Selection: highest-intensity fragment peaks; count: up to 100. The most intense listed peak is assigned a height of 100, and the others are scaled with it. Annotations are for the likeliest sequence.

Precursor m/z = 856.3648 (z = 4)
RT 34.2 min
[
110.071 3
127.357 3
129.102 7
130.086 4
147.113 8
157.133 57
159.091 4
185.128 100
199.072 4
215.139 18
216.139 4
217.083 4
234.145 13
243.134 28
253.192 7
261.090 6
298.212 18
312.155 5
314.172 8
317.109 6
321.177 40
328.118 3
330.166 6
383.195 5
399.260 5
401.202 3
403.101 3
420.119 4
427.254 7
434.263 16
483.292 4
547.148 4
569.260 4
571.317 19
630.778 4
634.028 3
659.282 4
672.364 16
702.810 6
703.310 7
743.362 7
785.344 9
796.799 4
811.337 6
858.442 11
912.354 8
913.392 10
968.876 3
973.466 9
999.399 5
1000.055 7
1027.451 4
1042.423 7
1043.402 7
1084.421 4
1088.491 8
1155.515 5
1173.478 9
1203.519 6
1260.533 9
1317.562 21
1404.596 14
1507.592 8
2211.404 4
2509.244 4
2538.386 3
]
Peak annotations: 147.113 y1 +K, 234.145 y2 +S, 321.177 y3 +S, 434.263 y4 +L, 571.317 y5 +H, 672.364 y6 +T, 858.442 y7 +W, 973.466 y8 +D, 1088.491 y9 +D, 1203.519 y10 +D, 1260.533 y11 +G, 630.778 y11^2, 1317.562 y12 +G, 659.282 y12^2, 1404.596 y13 +S, 702.810 y13^2, 1507.592 y14 +C, 811.337 y15^2 +N, 912.354 y17^2 +SD, 999.399 y27^3, 1042.423 y28^3 +E, 185.128 b2 +IA, 298.212 b3 +L, 427.254 b4 +E, 129.102 y1-H2O, 130.086 y1-NH3, 157.133 a2, 399.260 a4, 199.072 ES-H2O internal, 215.139 LE-CO internal, 217.083 ES internal, 243.134 LE internal, 261.090 ME internal, 312.155 LES-H2O internal, 314.172 ALE internal, 317.109 SDN internal, 330.166 LES internal, 401.202 ALES internal, 420.119 SDNC internal, 110.071 Imm-H, 159.091 Imm-W, 703.310 y13^2 13C
Possible identities:
1. IALESEGRPEEQMESDNCSGGDDDWTHLSSK (firm)
Molecular formula: C138H212N40O58S2; Calculated mass: 3421.4311 Da; Intensity explained: 82%; Backbone bonds with an ion: 19 of 30; Taxon: Homo sapiens

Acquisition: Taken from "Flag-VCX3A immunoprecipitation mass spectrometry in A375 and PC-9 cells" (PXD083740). Sample origin: Homo sapiens. Experimental condition: material: nuclear extract; genotype: doxycycline-inducible 3xFlag-VCX3A; extract: anti-Flag immunoprecipitate. Protease: trypsin. Instrument = Q Exactive HF; fragmentation = HCD.